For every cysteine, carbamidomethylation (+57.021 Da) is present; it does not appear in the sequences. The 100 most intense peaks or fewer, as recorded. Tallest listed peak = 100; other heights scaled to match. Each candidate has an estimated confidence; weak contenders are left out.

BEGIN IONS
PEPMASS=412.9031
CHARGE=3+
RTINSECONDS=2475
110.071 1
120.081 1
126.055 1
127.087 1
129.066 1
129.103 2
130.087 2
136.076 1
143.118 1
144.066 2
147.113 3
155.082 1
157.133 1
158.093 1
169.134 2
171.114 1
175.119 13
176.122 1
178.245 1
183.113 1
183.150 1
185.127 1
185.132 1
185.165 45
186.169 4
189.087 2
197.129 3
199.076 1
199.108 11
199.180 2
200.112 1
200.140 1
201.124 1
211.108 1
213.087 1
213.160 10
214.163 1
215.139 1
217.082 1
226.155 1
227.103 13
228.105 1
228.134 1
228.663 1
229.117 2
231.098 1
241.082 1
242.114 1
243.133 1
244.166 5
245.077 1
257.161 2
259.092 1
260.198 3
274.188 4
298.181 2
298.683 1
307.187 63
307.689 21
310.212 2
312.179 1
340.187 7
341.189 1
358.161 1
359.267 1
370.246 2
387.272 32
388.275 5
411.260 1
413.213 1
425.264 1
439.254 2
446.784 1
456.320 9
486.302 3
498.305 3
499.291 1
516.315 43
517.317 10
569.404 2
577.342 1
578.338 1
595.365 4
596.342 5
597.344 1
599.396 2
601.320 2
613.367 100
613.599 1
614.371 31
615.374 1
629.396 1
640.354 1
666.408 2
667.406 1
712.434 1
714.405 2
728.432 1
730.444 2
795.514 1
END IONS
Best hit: DTAGPSLHVLVK
Estimated confidence: 0.90
Modifications: none; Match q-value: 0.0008; Observed mass: 1235.687 Da; Order taken from the database: D1-T2, A3-G4, S6-V9, L10-V11
Fragment ions: y1 147.11, y3 359.27, y7 795.51, y8++ 446.78, b2 217.08, y1-H2O 129.10, y1-NH3 130.09, a2 189.09, imm H 110.07

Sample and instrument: The specimen is from Moorella thermoacetica ATCC 39073. Sample conditions: strain: ATCC 39073. The peptides come from proteins digested with trypsin. MS2 spectra: HCD, acquired on Orbitrap Fusion Lumos.